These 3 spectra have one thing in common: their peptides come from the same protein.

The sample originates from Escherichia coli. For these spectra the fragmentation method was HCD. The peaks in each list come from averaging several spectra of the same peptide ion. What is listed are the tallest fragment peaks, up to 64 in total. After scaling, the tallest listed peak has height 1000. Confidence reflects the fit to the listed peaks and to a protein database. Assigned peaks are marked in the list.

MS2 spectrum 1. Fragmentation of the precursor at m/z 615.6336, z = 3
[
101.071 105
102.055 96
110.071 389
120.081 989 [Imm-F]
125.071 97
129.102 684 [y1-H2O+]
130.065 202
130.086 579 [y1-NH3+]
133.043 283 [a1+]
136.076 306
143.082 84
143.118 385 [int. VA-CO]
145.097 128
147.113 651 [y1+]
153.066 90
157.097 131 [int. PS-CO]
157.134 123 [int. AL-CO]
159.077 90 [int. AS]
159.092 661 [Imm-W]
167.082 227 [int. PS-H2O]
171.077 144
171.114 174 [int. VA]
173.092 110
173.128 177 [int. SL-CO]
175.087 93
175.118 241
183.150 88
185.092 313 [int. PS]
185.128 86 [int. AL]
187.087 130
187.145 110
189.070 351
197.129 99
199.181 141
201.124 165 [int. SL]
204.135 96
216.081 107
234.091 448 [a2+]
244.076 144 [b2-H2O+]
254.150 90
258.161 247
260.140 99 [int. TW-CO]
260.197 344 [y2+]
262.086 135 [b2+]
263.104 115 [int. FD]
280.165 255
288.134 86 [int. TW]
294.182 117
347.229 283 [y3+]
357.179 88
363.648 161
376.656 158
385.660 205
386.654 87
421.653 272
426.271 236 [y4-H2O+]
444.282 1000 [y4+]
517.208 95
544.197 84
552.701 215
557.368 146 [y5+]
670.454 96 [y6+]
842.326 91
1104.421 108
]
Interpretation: C[Carbamidomethyl]TWVASDFDALIPSLK and a sodium ion in place of a proton (+21.982 Da), position not fixed by the fragments, probability 99%

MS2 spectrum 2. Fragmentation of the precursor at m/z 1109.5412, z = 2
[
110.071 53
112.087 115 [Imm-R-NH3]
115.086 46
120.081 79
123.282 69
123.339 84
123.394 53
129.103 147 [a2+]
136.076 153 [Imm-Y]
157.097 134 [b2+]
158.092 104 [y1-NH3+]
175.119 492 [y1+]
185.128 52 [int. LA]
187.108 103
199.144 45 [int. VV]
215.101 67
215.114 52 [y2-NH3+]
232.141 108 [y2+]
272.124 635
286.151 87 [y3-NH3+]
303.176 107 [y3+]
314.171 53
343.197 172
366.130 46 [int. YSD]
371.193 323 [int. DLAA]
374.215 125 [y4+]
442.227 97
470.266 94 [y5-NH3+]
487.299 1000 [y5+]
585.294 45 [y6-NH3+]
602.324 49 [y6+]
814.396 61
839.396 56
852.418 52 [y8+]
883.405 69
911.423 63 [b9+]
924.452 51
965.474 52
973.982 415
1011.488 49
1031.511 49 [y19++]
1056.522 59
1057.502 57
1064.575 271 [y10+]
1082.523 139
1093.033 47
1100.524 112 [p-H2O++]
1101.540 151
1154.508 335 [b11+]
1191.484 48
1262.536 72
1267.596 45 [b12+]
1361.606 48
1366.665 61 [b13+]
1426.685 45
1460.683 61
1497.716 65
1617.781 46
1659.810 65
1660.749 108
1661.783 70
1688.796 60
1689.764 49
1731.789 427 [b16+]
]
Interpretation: GVDVVAYANQDLVYSDLAAGR and a sodium ion in place of a proton (+21.982 Da), position not fixed by the fragments, probability 99%

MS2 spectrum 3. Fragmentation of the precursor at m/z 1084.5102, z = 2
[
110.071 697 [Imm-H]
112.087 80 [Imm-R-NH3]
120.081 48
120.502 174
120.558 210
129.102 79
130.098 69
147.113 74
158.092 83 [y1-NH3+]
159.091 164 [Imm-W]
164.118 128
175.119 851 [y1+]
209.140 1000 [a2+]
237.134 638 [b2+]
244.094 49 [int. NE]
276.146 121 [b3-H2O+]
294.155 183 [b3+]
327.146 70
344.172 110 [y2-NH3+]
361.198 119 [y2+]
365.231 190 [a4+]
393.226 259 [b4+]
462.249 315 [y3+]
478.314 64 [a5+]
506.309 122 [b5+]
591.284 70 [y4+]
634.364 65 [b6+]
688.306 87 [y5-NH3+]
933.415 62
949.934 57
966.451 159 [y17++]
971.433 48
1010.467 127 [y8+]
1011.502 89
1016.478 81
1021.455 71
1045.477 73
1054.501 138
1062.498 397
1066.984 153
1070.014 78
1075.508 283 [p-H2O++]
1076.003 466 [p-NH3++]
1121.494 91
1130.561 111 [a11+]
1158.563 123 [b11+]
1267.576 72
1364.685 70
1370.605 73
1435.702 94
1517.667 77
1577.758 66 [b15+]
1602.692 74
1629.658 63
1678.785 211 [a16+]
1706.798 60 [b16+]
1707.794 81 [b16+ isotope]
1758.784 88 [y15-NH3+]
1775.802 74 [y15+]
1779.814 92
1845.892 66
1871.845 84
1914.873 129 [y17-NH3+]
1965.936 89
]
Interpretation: HVGVLQGSTQEAYANETWR plus a sodium ion in place of a proton (+21.982 Da), site not determined, probability 99%

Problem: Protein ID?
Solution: Lysine/arginine/ornithine-binding periplasmic protein (argT, P09551).

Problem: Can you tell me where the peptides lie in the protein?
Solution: CTWVASDFDALIPSLK (67-82), HVGVLQGSTQEAYANETWR (135-153), GVDVVAYANQDLVYSDLAAGR (156-176).

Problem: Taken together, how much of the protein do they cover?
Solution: The peptides include 56 of the 260 residues of the protein (22%).